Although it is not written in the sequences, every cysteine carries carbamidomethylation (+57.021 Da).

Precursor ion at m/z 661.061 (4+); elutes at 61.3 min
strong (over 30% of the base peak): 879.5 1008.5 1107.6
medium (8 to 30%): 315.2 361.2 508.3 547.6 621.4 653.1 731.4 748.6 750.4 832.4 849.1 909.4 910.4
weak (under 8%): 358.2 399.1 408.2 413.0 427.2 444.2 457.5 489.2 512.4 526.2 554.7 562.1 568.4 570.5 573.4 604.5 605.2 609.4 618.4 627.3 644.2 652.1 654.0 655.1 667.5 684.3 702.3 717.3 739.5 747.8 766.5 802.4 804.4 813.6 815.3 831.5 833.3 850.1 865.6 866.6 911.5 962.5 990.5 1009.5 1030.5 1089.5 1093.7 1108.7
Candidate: LCSVEQDLAMGSDAEGEKIKDSMK, fairly high, 90%
Chemical formula: C107H181N29O42S3; Backbone bonds with an ion: 4 of 23; Protein match: Syntaxin-binding protein 2 (STXBP2, Q15833); Neutral mass: 2640.215 Da; Residues whose order the peaks leave open: L1-S3, V4-Q6, D7-L8, M10-K24
Labelled peaks: b19-H2O++ (1008.5), b3+ (361.2), y16++ (849.1), b7+ or b16++ (832.4), y15++ (813.6), b7-NH3+ (815.3), b6+ (717.3)

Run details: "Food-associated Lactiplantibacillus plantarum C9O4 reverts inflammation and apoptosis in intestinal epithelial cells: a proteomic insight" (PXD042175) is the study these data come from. In terms of species, the sample is from Homo sapiens. Enzymatic digestion was performed using trypsin. MS2 spectra: HCD, acquired on Orbitrap Fusion. The fragment scans are low resolution (about ±0.5 m/z).